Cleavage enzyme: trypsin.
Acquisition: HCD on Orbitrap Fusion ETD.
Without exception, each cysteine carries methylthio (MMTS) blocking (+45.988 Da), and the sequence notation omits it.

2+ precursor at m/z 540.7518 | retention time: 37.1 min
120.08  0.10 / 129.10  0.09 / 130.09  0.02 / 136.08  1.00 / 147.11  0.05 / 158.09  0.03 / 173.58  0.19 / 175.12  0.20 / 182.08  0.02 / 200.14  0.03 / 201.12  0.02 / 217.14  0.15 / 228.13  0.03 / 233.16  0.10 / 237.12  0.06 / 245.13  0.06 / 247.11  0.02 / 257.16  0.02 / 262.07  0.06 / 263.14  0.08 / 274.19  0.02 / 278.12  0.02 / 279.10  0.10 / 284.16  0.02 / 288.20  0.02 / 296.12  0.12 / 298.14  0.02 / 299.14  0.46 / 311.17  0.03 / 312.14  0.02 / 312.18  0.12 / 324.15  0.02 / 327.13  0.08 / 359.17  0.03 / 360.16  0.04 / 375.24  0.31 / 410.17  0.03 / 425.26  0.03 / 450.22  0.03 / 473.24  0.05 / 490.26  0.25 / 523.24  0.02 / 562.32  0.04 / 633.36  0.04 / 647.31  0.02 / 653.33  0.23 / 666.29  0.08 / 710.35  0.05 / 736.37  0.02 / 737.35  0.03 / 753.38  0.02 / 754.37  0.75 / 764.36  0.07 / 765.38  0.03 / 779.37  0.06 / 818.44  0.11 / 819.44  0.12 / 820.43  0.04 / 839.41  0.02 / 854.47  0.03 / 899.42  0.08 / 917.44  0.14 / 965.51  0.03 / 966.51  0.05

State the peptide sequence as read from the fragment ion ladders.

Neutral mass 1079.489 Da (precursor m/z 540.7518, 2+).

The y ladder begins at 19.018 (water plus a proton) and is read from the C-terminus:
y1 175.12: +156.10 = R
y2 274.19: +99.07 = V
y3 375.24: +101.05 = T
y4 490.26: +115.02 = possibly D
y5 653.33: +163.07 = Y
y6 754.37: +101.04 = T
y7 917.44: +163.07 = Y
What is left from the last y ion to MH+: 163.06 = Y

Partial sequence: YYTY[115.02 Da]TVR.

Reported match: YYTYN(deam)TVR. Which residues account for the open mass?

115.02: N(deam), 115.027 by calculation
The peptide's calculated mass is 1079.492 Da.

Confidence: secure
Peak labels:
175.12: y1
274.19: y2
375.24: y3
490.26: y4
653.33: y5
754.37: y6
917.44: y7
327.13: b2
158.09: y1-NH3
257.16: y2-NH3
473.24: y4-NH3
237.12: y4-NH3++
736.37: y6-H2O
737.35: y6-NH3
899.42: y7-H2O
450.22: y7-H2O++
410.17: b3-H2O
299.14: a2
201.12: int TV
279.10: int YN(deam)
136.08: immonium Y